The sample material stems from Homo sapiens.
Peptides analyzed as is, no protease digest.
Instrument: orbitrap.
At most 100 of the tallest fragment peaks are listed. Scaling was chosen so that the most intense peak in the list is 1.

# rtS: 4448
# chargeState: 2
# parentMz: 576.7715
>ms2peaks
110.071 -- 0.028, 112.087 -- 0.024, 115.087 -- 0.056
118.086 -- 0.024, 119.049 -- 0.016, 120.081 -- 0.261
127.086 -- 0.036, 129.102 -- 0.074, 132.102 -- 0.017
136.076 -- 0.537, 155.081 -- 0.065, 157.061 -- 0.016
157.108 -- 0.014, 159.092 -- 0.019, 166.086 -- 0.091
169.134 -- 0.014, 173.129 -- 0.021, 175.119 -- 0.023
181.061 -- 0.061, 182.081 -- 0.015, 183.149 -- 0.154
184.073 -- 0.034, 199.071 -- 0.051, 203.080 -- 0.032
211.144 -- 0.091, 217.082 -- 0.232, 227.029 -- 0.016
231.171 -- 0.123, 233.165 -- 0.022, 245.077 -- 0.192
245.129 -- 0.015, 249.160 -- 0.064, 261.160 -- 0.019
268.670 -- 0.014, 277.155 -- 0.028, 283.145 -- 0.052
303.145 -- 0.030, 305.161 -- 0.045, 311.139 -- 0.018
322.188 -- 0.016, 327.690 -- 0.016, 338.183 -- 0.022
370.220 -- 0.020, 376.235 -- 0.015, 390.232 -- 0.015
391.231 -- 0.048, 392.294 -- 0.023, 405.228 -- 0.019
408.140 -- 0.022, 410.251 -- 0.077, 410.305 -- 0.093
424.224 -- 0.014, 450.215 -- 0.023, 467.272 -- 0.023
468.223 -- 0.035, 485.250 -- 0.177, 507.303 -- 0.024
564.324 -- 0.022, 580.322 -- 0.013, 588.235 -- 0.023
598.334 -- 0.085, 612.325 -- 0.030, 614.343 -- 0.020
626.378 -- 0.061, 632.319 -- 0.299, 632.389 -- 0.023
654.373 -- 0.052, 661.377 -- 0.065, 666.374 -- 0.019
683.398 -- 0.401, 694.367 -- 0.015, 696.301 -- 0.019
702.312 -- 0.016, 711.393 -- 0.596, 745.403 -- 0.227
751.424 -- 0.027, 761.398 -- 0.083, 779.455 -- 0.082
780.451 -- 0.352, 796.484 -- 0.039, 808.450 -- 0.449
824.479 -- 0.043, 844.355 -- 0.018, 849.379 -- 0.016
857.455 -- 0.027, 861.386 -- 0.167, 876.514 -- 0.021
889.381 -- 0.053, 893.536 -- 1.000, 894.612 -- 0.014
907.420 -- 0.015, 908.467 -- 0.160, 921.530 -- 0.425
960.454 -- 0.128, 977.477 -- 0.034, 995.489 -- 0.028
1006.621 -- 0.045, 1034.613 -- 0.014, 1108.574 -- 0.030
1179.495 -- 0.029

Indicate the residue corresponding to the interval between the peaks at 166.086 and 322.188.
The peaks are 156.102 apart, matching arginine (R) with residue mass 156.101.

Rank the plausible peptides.
- DEYLFYRF, probability 99%

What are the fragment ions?
136.08 (imm. Y) | 632.32 (y(4)) | 120.08 (imm. F) | 217.08 (a(2)) | 745.40 (y(5)) | 245.08 (b(2)) | 485.25 (y(3)) | 908.47 (y(6)) | 166.09 (y(1)) | 305.16 (y(2)-NH3) | 468.22 (y(3)-NH3) | 112.09 (imm. R-NH3) | 408.14 (b(3)) | 322.19 (y(2)) | 424.22 (internal YLF) | 580.32 (internal LFYR)

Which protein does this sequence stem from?
Lysosomal cholesterol signaling protein (GPR155, Q7Z3F1), residues 826 to 833.

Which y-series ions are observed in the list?
y1, y2, y3, y4, y5 and y6.

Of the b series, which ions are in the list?
b2 and b3.